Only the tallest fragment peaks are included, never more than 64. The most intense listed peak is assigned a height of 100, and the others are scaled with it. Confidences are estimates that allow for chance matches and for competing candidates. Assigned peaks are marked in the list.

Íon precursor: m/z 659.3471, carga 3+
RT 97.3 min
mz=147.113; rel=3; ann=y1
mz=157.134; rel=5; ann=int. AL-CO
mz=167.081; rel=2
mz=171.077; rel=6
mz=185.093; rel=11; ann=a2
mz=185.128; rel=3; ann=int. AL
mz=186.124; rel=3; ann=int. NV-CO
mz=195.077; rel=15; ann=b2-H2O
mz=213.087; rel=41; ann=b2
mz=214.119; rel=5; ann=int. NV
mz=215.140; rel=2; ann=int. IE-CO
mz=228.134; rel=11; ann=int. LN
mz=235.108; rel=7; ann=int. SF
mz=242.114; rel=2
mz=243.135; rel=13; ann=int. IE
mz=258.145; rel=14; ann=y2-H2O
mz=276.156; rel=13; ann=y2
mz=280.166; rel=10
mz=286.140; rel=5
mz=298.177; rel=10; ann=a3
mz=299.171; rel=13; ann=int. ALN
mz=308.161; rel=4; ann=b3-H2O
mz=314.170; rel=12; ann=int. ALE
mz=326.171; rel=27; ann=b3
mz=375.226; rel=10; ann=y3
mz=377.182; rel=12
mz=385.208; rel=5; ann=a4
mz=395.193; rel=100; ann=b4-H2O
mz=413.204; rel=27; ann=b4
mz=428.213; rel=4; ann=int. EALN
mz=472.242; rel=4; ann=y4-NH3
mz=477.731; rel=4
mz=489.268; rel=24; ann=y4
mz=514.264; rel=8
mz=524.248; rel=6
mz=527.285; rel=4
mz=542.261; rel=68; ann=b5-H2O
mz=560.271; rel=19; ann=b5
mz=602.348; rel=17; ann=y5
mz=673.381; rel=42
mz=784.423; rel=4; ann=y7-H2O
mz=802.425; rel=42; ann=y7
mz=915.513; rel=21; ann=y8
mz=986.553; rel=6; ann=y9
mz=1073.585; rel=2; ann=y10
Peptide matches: {"(+26)-EGLSFIETSALEALNVEK": "90%"}
PTMs: an acetaldehyde adduct on the N-terminus | Precursor mass error: +2.3 ppm | Matched intensity: 85% | Bonds covered: 13 of 17 | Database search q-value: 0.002

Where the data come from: The sample derives from Arabidopsis thaliana. The peptides come from proteins digested with trypsin. Instrument of acquisition: Q Exactive.